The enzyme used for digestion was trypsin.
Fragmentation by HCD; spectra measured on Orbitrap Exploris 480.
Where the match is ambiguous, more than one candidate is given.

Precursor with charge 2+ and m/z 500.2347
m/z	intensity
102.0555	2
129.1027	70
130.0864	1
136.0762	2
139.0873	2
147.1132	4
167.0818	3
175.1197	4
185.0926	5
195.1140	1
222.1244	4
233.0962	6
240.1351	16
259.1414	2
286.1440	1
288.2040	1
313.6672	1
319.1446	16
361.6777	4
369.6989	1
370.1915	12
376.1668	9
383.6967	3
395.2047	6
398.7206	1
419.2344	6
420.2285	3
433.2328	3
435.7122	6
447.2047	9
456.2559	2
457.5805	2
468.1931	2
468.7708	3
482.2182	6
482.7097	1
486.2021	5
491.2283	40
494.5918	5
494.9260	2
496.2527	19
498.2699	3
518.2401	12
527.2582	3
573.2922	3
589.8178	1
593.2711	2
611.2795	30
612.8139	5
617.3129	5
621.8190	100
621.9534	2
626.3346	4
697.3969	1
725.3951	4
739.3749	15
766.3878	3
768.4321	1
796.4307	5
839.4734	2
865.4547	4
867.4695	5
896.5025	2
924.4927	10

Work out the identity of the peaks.
102.0555 a_1, 136.0762 Y immonium, 175.1197 y_1, 233.0962 a_2, 361.6777 y_6-17^2+, 370.1915 y_6^2+, 395.2047 y_3, 435.7122 y_7^2+, 486.2021 b_4-18, 491.2283 prec-18^2+, 496.2527 y_4, 593.2711 y_5-18, 611.2795 y_5, 739.3749 y_6

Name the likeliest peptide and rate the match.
{"EMKDTGYR": "very strong"}

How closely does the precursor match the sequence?
The m/z should be 500.2318 in theory, so the error is +5.7 ppm.

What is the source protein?
Ornithine carbamoyltransferase (argF, Q72D35, Nitratidesulfovibrio vulgaris), residues 25 to 32.